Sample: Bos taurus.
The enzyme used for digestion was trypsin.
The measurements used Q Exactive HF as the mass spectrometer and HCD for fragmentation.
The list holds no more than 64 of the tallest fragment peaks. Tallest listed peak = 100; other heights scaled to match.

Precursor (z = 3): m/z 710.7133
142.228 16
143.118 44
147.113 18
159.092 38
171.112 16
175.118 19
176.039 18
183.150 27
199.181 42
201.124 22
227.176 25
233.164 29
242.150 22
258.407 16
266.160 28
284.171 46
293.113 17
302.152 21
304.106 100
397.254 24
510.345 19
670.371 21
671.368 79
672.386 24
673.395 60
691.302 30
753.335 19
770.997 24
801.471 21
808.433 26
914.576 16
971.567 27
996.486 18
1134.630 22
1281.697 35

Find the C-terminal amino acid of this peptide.
K = lysine.

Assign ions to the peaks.
y1 (147.113) | y2-H2O (266.160) | y2 (284.171) | y3 (397.254) | y4 (510.345) | y5 (673.395) | y6 (801.471) | y8 (971.567) | b8 (996.486) | y9 (1134.630) | y10 (1281.697)

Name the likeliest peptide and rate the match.
VKYEETVFYGLQYILHK (prob. 99%)

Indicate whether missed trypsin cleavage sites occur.
Count: 1. Location: after K2.

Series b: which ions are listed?
b8.

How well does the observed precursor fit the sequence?
The calculated m/z comes out at 710.7139, for an error of -0.8 ppm.

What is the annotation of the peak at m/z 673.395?
The peak at m/z 673.395 belongs to y5, i.e. the last 5 residues (YILHK), charge 1+.